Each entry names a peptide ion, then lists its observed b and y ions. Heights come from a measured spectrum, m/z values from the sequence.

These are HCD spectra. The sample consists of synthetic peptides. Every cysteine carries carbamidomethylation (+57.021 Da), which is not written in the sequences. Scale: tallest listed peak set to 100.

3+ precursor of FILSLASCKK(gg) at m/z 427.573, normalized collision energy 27
261.156 Th, 54.0 (y1+) / 275.144 Th, 1.0 (y3++) / 318.660 Th, 8.0 (y4++) / 354.179 Th, 9.0 (y5++)
374.244 Th, 9.0 (b3+) / 389.251 Th, 17.0 (y2+) / 410.721 Th, 19.0 (y6++) / 454.237 Th, 16.0 (y7++)
461.276 Th, 15.0 (b4+) / 510.781 Th, 23.0 (b9++) / 549.281 Th, 26.0 (y3+) / 567.321 Th, 2.0 (y9++)
574.360 Th, 4.0 (b5+) / 636.313 Th, 100.0 (y4+) / 645.397 Th, 1.0 (b6+) / 707.350 Th, 95.0 (y5+)
820.435 Th, 34.0 (y6+) / 907.467 Th, 43.0 (y7+)

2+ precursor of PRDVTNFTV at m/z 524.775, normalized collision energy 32
118.086 Th, 16.0 (y1+) / 219.134 Th, 76.0 (y2+) / 254.161 Th, 4.0 (b2+) / 285.156 Th, 2.0 (b5++)
342.177 Th, 12.0 (b6++) / 369.188 Th, 6.0 (b3+) / 415.711 Th, 9.0 (b7++) / 466.235 Th, 8.0 (b8++)
468.257 Th, 10.0 (b4+) / 569.304 Th, 13.0 (b5+) / 683.347 Th, 100.0 (b6+) / 830.416 Th, 55.0 (b7+)
931.463 Th, 8.0 (b8+)

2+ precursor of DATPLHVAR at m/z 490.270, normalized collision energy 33
175.119 Th, 13.0 (y1+) / 187.071 Th, 29.0 (b2+) / 241.645 Th, 18.0 (y4++) / 246.156 Th, 6.0 (y2+)
288.119 Th, 9.0 (b3+) / 298.187 Th, 6.0 (y5++) / 345.224 Th, 14.0 (y3+) / 346.714 Th, 56.0 (y6++)
397.238 Th, 17.0 (y7++) / 432.756 Th, 2.0 (y8++) / 482.283 Th, 41.0 (y4+) / 595.367 Th, 18.0 (y5+)
692.420 Th, 100.0 (y6+) / 793.468 Th, 8.0 (y7+)

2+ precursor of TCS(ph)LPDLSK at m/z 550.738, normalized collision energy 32
147.113 Th, 15.0 (y1+) / 234.145 Th, 20.0 (y2+) / 262.086 Th, 28.0 (b2+) / 280.158 Th, 13.0 (y5++)
347.229 Th, 18.0 (y3+) / 429.084 Th, 4.0 (b3+) / 462.256 Th, 6.0 (y4+) / 500.214 Th, 11.0 (y8++)
559.309 Th, 100.0 (y5+) / 672.393 Th, 16.0 (y6+) / 839.391 Th, 15.0 (y7+)

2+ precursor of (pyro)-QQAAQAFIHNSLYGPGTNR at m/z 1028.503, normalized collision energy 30
175.119 Th, 10.0 (y1+) / 240.098 Th, 6.0 (b2+) / 289.162 Th, 3.0 (y2+) / 311.135 Th, 40.0 (b3+)
382.172 Th, 37.0 (b4+) / 390.210 Th, 3.0 (y3+) / 447.231 Th, 3.0 (y4+) / 510.231 Th, 36.0 (b5+)
544.284 Th, 18.0 (y5+) / 581.268 Th, 100.0 (b6+) / 601.305 Th, 44.0 (y6+) / 608.297 Th, 17.0 (y11++)
664.839 Th, 3.0 (y12++) / 728.336 Th, 21.0 (b7+) / 738.373 Th, 6.0 (y13++) / 764.369 Th, 30.0 (y7+)
773.892 Th, 15.0 (y14++) / 837.921 Th, 8.0 (y15++) / 841.420 Th, 6.0 (b8+) / 873.440 Th, 11.0 (y16++)
877.453 Th, 10.0 (y8+) / 908.958 Th, 6.0 (y17++) / 964.485 Th, 33.0 (y9+) / 978.479 Th, 16.0 (b9+)
1078.528 Th, 48.0 (y10+) / 1092.522 Th, 13.0 (b10+) / 1179.554 Th, 9.0 (b11+) / 1215.587 Th, 88.0 (y11+)
1292.638 Th, 11.0 (b12+) / 1328.671 Th, 36.0 (y12+) / 1475.739 Th, 23.0 (y13+) / 1512.723 Th, 7.0 (b14+)
1546.776 Th, 21.0 (y14+) / 1674.835 Th, 3.0 (y15+)